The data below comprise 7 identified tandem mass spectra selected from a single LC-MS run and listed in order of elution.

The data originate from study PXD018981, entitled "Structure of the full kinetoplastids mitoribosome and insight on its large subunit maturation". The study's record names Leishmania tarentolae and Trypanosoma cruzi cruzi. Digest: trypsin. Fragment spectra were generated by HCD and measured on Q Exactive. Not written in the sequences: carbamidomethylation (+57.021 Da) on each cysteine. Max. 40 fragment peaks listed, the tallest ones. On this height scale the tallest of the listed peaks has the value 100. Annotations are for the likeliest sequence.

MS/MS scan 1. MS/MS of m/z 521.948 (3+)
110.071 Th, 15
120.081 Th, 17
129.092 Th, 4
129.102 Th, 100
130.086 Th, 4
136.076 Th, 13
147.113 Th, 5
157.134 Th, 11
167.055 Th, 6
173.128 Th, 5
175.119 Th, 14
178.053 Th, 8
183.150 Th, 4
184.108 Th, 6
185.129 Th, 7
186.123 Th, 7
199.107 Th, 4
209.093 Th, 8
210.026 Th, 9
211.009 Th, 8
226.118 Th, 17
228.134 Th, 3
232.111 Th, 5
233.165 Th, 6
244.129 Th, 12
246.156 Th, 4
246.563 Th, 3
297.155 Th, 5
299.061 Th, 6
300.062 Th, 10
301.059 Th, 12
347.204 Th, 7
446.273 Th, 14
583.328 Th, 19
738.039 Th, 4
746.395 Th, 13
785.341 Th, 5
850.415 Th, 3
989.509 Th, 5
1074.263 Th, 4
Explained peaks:
ion	m/z
y1 +R	175.119
y2 +A	246.156
y3 +T	347.204
y4 +V	446.273
y5 +H	583.328
y6 +Y	746.395
y8 +DK	989.509
b2 +DK	244.129
b2-H2O	226.118
b3-H2O	297.155
immonium H	110.071
immonium F	120.081
immonium Y	136.076
Candidate: DKALFDKYHVTAR
ID confidence: 98%
Intensity explained: 38% | Backbone bonds with an ion: 8 of 12 | Source protein: Uncharacterized protein (LtaPh_2710600, A0A640KKI3)

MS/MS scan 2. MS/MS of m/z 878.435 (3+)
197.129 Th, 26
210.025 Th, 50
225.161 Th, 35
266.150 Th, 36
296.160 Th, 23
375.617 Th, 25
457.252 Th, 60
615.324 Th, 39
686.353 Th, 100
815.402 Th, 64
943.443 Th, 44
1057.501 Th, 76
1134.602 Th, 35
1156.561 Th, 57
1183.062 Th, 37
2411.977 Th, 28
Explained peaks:
ion	m/z
y5	457.252
y7 +GT	615.324
y8 +A	686.353
y9 +E	815.402
y10 +Q	943.443
y11 +N	1057.501
y12 +V	1156.561
internal VP	197.129
internal PPA	266.150
Candidate: VAVPPALGCSTHTWVNQEAGTPGGAR
ID confidence: 90%
Intensity explained: 68% | Backbone bonds with an ion: 7 of 25 | Source protein: Uncharacterized protein (LtaPh_0200400, A0A640K8F8)

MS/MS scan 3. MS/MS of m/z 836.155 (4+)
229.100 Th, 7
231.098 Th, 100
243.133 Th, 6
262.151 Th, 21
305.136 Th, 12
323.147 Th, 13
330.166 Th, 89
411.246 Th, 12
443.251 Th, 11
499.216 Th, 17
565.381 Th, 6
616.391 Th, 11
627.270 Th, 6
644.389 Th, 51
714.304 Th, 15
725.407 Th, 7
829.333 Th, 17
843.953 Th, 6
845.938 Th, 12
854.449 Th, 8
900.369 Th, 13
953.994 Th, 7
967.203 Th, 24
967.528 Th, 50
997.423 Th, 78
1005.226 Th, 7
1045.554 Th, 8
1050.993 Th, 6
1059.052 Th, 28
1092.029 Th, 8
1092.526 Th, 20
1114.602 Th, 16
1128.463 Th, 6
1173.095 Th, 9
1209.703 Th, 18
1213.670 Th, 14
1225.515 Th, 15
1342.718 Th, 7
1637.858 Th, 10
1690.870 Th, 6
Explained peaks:
ion	m/z
y2 +SR	262.151
y5 +YSD	627.270
y6 +S	714.304
y7 +D	829.333
y8 +A	900.369
y9 +P	997.423
y9++	499.216
y10 +M	1128.463
y11 +P	1225.515
b5	644.389
b16	1637.858
b21++	1059.052
b23++ +PM	1173.095
y5-H2O++	305.136
a5	616.391
Candidate: IRQFVPPGGGASVSFHPDGPLPMPADSYSDSR
ID confidence: 90%
Intensity explained: 40% | Backbone bonds with an ion: 10 of 31 | Source protein: Uncharacterized protein (LtaPh_1912651, A0A640KEC3)
Likely also present: TEVLPVVIRPPTSYVPNHEVFLEKADVHR (4+), giving b2 231.098, b3 330.166, y3 411.246, b4 443.251, y6 725.407, y7 854.449, y8 967.528, y9 1114.602, y10 1213.670, y11 1342.718, y14 1690.870

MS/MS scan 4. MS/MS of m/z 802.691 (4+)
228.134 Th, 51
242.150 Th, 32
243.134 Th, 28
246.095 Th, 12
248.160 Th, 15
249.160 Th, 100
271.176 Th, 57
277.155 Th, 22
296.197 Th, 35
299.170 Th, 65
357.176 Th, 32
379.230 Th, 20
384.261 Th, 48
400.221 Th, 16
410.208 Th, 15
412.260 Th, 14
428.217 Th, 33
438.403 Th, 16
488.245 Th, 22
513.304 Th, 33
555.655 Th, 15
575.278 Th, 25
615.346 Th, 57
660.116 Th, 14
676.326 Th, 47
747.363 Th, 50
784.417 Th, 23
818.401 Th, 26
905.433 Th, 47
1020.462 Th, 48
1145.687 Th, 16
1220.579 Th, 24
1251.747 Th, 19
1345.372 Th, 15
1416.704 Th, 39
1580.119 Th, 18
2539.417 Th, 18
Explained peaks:
ion	m/z
y4	488.245
y5 +S	575.278
y6 +T	676.326
y7 +A	747.363
y8 +A	818.401
y9 +S	905.433
y10 +D	1020.462
y12 +TV	1220.579
y14 +PV	1416.704
b3 +LAG	242.150
b4 +G	299.170
b5 +L	412.260
a4	271.176
a5	384.261
internal GGL	228.134
internal PVV	296.197
internal GGLE	357.176
Candidate: LAGGLEPVVSFAVGRPLKPVTVDSAATSPSER
ID confidence: 90%
Intensity explained: 57% | Backbone bonds with an ion: 12 of 31 | Source protein: Uncharacterized protein (LtaPh_3510900, A0A640KU04)

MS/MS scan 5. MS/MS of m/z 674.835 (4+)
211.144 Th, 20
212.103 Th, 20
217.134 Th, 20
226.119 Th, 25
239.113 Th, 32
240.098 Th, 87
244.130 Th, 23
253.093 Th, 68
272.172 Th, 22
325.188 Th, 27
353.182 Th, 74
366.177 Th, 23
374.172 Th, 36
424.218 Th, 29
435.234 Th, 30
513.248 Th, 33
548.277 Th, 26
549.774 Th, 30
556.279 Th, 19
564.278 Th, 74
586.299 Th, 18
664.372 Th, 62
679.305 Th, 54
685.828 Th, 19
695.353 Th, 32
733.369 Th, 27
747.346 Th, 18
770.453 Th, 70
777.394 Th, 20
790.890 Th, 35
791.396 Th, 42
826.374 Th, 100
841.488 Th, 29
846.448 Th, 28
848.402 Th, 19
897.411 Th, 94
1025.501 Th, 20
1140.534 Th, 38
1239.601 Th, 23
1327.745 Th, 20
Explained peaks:
ion	m/z
y2 +PR	272.172
y3 +Y	435.234
y4 +E	564.278
y5 +D	679.305
y6 +F	826.374
y7 +A	897.411
y8 +K	1025.501
y9 +D	1140.534
y10 +V	1239.601
y11++ +M	685.828
y13++ +PL	790.890
y14++ +D	848.402
b2-H2O	239.113
b2-NH3	240.098
b3-NH3	353.182
b4-NH3	424.218
b5-H2O	586.299
b6-H2O	733.369
b7-H2O	846.448
b9-H2O++	549.774
internal PL	211.144
internal DK	244.130
internal HD	253.093
internal LHD	366.177
internal FLHD	513.248
internal PLMVD	556.279
y13++ 13C	791.396
Candidate: QQLAYFLHDPLMVDKAFDEYPR
ID confidence: 99%
Intensity explained: 73% | Backbone bonds with an ion: 12 of 21 | Source protein: 50s ribosomal protein L17, putative (LtaPh_1601600, A0A640KIQ7)

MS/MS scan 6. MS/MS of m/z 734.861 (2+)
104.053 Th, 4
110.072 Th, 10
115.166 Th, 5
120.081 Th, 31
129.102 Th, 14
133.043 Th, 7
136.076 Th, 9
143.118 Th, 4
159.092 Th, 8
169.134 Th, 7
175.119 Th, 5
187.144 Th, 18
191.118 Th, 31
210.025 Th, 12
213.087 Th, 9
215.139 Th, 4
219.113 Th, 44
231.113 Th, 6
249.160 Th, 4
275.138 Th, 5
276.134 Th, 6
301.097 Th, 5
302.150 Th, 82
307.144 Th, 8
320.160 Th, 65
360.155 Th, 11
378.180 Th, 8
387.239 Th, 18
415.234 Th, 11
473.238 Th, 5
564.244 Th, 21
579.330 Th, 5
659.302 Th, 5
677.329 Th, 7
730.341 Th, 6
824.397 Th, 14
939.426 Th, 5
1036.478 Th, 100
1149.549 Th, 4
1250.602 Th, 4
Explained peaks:
ion	m/z
y2 +CK	307.144
y3 +A	378.180
y5 +GE	564.244
y6 +I	677.329
y7 +F	824.397
y8 +D	939.426
y9 +P	1036.478
y11 +TI	1250.602
b2 +AF	219.113
b3 +T	320.160
y1-H2O	129.102
b3-H2O	302.150
b4-H2O	415.234
a2	191.118
internal TI-CO	187.144
internal PD	213.087
internal TI	215.139
internal PDF	360.155
internal IPDF	473.238
internal PDFIGE	659.302
immonium F	120.081
immonium C(cam)	133.043
Candidate: AFTIPDFIGEACK
ID confidence: 99%
Intensity explained: 80% | Backbone bonds with an ion: 9 of 12 | Source protein: Major vault protein-like protein (LtaPh_2102200, A0A640KGN1)

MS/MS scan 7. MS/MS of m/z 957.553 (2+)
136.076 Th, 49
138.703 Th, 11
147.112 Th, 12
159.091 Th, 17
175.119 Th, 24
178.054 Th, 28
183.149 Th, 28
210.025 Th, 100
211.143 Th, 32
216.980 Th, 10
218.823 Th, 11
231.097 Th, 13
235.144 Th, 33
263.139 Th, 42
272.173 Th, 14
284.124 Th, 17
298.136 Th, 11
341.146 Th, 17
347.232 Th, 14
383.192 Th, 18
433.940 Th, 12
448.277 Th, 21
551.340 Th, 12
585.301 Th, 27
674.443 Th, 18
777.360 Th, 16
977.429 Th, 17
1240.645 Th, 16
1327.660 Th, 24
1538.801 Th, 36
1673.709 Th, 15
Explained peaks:
ion	m/z
y1 +K	147.112
y3 +SL	347.232
y4 +T	448.277
y6 +IL	674.443
b5	585.301
b11	1240.645
Candidate: ARLEDVKEIADILTSLK
ID confidence: 90%
Intensity explained: 15% | Backbone bonds with an ion: 5 of 16 | Source protein: Uncharacterized protein (LtaPh_3021500, A0A640KTF1)